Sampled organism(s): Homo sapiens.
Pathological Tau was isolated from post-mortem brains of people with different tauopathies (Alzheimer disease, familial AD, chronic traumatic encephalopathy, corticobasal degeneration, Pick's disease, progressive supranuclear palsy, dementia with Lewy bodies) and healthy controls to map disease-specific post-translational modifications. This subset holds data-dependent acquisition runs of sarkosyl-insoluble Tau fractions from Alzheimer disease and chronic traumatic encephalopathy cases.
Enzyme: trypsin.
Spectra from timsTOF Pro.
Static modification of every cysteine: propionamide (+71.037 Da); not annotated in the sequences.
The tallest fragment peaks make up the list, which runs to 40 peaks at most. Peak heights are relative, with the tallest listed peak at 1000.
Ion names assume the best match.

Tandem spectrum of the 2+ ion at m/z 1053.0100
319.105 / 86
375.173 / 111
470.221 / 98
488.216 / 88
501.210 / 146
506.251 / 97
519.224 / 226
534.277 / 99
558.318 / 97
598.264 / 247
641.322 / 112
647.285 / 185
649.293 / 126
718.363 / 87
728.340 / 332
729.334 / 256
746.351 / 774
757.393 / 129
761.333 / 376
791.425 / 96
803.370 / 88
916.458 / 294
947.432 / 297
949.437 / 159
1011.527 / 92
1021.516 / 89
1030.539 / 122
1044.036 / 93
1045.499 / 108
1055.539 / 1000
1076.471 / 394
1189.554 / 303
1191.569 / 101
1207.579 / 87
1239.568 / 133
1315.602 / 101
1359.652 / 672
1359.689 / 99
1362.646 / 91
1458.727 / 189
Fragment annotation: 598.264 y4, 761.333 y5 +Y, 947.432 y7 +SV, 1076.471 y8 +E, 1189.554 y9 +L, 1359.652 y11 +GL, 1458.727 y12 +V, 319.105 b3 +GSC, 519.224 b5 +VT, 647.285 b6 +Q, 746.351 b7 +V, 803.370 b8 +G, 916.458 b9 +L, 501.210 b5-H2O, 728.340 b7-H2O, 729.334 b7-NH3, 1011.527 b10-H2O
ID: GSCVTQVGLLESVYEM[Oxidation]FR (confidence 99%)
PTMs: oxidation on M16
Theoretical neutral mass: 2103.9969 Da
Precursor mass error: +4.1 ppm
Matched intensity: 60%
Protein match: DNA-dependent protein kinase catalytic subunit (PRKDC, P78527)
Protein's organism: Homo sapiens
Precursor neutral mass: 2104.005 Da
Residues whose order the peaks leave open: G1-C3, V4-T5, S12-V13, E15-R18